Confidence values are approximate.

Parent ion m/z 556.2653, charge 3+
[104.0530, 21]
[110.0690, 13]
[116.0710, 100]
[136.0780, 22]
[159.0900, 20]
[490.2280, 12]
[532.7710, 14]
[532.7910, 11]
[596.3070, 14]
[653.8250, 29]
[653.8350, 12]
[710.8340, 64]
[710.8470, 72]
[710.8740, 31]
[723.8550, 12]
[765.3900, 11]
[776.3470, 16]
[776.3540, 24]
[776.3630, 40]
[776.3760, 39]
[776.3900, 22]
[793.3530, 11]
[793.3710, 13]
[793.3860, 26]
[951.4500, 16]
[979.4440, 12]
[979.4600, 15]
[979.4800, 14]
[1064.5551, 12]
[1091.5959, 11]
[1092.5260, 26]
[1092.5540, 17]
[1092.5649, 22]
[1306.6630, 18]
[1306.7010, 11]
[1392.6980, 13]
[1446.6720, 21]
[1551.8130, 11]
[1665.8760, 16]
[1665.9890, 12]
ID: LNYQHHWIVDNMP, confident
Elemental formula: C76H107N21O20S; Calculated mass: 1665.7722 Da; Precursor mass error: +1.1 ppm; Matched intensity: 46%; Bonds covered: 7 of 12; Protein match: Transmembrane 9 superfamily member 2 (TM9SF2, Q99805); Location: 148-160; Protein's organism: Homo sapiens; Order not fixed by the main ion series: L1-H6
Fragment matches: y1 at 116.0710 | b11 2+ at 710.8470 | b12 2+ at 776.3630 | b10 2+ at 653.8250 | b8 at 1092.5260 | imm. Y at 136.0780 | imm. M at 104.0530 | imm. W at 159.0900 | b6-NH3 at 776.3470 | b7 at 979.4600 | b9 2+ at 596.3070 | b6 at 793.3710 | imm. H at 110.0690 | b7 2+ at 490.2280

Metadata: This sample is of Homo sapiens origin. The sample: run type: fraction series; strain: IHW09004; material: HLA-homozygous B lymphoblastoid cells; medium: RPMI with 15% fetal bovine serum and sodium pyruvate; extract: HLA-DQ-bound peptides (SPVL3 antibody affinity eluate); fraction: RP-HPLC fraction 22. Note that the peptides were measured with no protease digestion. The instrument used was TripleTOF 5600.